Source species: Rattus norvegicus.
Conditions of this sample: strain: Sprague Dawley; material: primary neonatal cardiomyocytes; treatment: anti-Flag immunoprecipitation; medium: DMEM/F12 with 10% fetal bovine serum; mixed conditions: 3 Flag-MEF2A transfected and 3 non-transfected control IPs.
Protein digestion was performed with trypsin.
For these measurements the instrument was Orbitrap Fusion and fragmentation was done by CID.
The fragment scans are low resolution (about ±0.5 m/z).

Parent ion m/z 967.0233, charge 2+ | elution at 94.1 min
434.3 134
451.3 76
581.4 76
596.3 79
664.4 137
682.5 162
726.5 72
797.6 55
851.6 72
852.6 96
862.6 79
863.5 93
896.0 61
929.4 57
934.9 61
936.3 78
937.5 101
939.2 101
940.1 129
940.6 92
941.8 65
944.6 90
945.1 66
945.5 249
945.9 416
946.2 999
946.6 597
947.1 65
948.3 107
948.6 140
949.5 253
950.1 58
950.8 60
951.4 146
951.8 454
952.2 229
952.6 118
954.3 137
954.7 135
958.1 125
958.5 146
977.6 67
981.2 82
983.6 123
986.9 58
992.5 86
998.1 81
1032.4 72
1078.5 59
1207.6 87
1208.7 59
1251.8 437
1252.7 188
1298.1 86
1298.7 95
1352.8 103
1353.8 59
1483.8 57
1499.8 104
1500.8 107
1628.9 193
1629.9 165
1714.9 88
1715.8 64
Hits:
* [iTRAQ8plex]-EFTPSAQAAFQK[iTRAQ8plex] (prob. 0.99)
Mods: an iTRAQ 8-plex tag on the N-terminus and an iTRAQ 8-plex tag on K12; Chemical formula: C74[13C]14H137N21[15N]2O25; Error: -12.7 ppm; Explained intensity: 24%; Bond coverage: 7 of 11; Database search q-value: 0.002
Matched peaks: b1 = 434.3, y1 = 451.3, b2 = 581.4, b3-H2O = 664.4, b3 = 682.5, y3 = 726.5, y4 = 797.6, y5-NH3 = 851.6, b6 = 937.5, p-H2O(2+) = 958.1, b9 = 1207.6, b9 13C = 1208.7, y9 = 1251.8, y9 13C = 1252.7, y10 = 1352.8, y10 13C = 1353.8, y11 = 1499.8, y11 13C = 1500.8